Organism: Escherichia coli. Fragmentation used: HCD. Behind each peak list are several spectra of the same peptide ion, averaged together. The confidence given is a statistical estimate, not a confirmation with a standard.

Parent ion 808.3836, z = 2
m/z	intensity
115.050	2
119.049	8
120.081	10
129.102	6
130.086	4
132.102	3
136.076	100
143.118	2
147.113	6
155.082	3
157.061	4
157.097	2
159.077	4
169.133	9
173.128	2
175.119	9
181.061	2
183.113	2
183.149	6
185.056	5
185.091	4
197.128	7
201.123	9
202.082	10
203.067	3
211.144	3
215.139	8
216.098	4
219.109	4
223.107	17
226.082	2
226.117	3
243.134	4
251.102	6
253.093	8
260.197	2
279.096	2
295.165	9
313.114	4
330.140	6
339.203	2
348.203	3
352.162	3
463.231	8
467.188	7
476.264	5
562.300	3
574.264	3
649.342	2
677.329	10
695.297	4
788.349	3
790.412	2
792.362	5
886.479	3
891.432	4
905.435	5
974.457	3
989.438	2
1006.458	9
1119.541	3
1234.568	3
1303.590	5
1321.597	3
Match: SNQPLHDVDLDSYL - 99%
Calculated monoisotopic mass: 1614.7526 Da
Interpreted peaks: y1 132.102; immonium Y 136.076; internal PL-CO 183.149; b2-NH3 185.056; b2 202.082; internal DS 203.067; internal PL 211.144; internal SY-CO 223.107; internal QP 226.117; internal SY 251.102; internal HD 253.093; y2 295.165; b3-NH3 313.114; b3 330.140; internal QPL 339.203; internal PLH 348.203; internal HDV 352.162; internal PLHD 463.231; internal HDVD 467.188; internal QPLH 476.264; internal PLHDV 562.300; a6 649.342; b6 677.329; b7 792.362; b8 891.432; b9-NH3 989.438; b9 1006.458; b10 1119.541; b11 1234.568; b12-H2O 1303.590; b12 1321.597